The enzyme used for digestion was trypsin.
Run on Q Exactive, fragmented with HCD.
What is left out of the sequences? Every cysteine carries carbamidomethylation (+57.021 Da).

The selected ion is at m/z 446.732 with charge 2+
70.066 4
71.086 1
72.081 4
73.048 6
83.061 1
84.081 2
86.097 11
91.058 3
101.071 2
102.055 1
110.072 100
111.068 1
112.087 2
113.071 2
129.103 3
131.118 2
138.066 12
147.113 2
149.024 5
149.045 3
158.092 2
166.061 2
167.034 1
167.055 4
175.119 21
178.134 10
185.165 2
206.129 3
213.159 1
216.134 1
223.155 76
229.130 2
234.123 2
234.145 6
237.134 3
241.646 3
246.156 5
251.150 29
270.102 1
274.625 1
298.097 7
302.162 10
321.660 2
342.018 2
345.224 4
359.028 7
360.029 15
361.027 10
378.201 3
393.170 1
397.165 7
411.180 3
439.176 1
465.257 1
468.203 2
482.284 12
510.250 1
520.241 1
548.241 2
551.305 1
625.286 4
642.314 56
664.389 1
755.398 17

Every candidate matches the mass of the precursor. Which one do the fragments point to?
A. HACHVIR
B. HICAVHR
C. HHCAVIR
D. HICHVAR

D fits best. b and y ions that find a matching peak: 3 for A, 9 for B, 3 for C and 13 for D.

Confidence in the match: very strong, 99%
Annotated peaks:
V immonium: 72.081
L/I immonium: 86.097
H immonium: 110.072
R-NH3 immonium: 112.087
y1-NH3: 158.092
y1: 175.119
a2: 223.155
y2-NH3: 229.130
HV internal: 237.134
y4++: 241.646
y2: 246.156
b2: 251.150
CH-CO internal: 270.102
b4++: 274.625
CH internal: 298.097
y5++: 321.660
y3: 345.224
y6++: 378.201
b3-H2O: 393.170
CHV internal: 397.165
b3: 411.180
y4-NH3: 465.257
CHVA internal: 468.203
y4: 482.284
ICHV internal: 510.250
a4: 520.241
b4: 548.241
y5-NH3: 625.286
y5: 642.314
y6: 755.398